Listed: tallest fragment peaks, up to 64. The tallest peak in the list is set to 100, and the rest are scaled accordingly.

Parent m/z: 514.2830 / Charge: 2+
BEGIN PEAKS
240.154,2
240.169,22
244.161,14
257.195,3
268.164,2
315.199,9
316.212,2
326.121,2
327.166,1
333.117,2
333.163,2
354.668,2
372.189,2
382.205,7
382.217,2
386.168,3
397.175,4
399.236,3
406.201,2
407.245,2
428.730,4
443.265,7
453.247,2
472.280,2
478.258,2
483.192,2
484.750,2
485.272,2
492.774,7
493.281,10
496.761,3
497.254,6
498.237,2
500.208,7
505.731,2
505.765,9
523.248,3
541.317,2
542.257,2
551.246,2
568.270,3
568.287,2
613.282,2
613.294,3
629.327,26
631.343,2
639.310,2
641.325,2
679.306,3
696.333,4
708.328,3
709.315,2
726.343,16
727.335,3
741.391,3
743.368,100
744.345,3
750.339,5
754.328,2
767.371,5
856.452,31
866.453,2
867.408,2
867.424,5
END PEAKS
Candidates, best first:
  (carb)-KLNDAQAPK	90%
Formula: C43H74N14O15; Precursor error: +5.5 ppm; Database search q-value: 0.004; Protein: Immunoglobulin G-binding protein A (spa, P38507); Taxon: Staphylococcus aureus; Precursor neutral mass: 1026.551 Da; Residues the ladder does not order: D4-A5, A7-K9
Peak labels:
mz,ion
257.195,a2
268.164,b2-NH3
315.199,y3
372.189,y7^2
382.205,b3-NH3
386.168,int DAQA
399.236,b3
428.730,y8^2
443.265,y4
505.765,precursor-NH3^2
568.270,b5-NH3
629.327,y6
696.333,b6-NH3
726.343,y7-NH3
743.368,y7
767.371,b7-NH3
856.452,y8

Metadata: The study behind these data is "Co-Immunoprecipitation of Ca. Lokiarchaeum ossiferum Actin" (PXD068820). The sample material stems from Candidatus Lokiarchaeum ossiferum. Sample details: material: formaldehyde-crosslinked cell lysate; treatment: IgG beads (control); extract: immunoprecipitation, on-bead digest. Digestion was done with trypsin. Source instrument: timsTOF HT.